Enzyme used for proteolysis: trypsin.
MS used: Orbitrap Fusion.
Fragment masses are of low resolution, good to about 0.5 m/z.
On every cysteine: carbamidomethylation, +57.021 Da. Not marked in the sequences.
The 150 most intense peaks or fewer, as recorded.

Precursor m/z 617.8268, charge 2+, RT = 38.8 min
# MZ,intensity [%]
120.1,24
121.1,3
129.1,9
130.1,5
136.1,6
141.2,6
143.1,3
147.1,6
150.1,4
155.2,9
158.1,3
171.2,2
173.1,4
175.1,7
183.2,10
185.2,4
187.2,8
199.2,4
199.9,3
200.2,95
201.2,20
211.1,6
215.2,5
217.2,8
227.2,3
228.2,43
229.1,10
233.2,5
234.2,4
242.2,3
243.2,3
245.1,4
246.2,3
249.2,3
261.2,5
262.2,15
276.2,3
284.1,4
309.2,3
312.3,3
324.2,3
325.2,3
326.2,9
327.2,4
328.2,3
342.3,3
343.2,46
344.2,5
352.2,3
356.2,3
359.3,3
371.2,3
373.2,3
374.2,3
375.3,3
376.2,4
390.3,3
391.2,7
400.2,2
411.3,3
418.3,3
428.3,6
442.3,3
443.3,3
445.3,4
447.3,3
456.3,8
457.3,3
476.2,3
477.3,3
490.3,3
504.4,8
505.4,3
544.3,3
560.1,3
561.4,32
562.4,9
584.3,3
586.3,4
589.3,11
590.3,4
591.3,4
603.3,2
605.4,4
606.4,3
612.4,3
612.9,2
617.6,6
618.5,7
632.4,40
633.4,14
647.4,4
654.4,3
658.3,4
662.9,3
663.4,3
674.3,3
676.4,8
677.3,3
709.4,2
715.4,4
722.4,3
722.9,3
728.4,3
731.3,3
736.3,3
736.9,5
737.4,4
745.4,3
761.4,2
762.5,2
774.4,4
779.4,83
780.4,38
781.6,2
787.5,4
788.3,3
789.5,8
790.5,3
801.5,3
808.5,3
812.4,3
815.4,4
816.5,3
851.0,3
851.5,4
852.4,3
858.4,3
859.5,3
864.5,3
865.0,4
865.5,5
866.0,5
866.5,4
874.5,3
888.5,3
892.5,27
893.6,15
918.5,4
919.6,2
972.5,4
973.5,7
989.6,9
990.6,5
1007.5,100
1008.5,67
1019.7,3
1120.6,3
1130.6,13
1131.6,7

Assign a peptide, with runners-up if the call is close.
NIDIFAGIESR, 99%

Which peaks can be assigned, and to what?
120.1: immonium F
175.1: y1
200.2: a2
211.1: b2-NH3
228.2: b2
245.1: y2-NH3
262.2: y2
325.2: b3-H2O
326.2: b3-NH3
343.2: b3
391.2: y3
428.3: a4
456.3: b4
457.3: b4 13C
504.4: y4
505.4: y4 13C
544.3: y5-NH3
561.4: y5
562.4: y5 13C
586.3: b5-NH3
603.3: b5
632.4: y6
633.4: y6 13C
674.3: b6
731.3: b7
779.4: y7
780.4: y7 13C
874.5: y8-H2O
892.5: y8
893.6: y8 13C
973.5: b9
989.6: y9-H2O
1007.5: y9
1008.5: y9 13C
1120.6: y10

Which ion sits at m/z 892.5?
At m/z 892.5: y8, corresponding to the last 8 residues (IFAGIESR), charge 1+.

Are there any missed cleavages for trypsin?
No missed sites.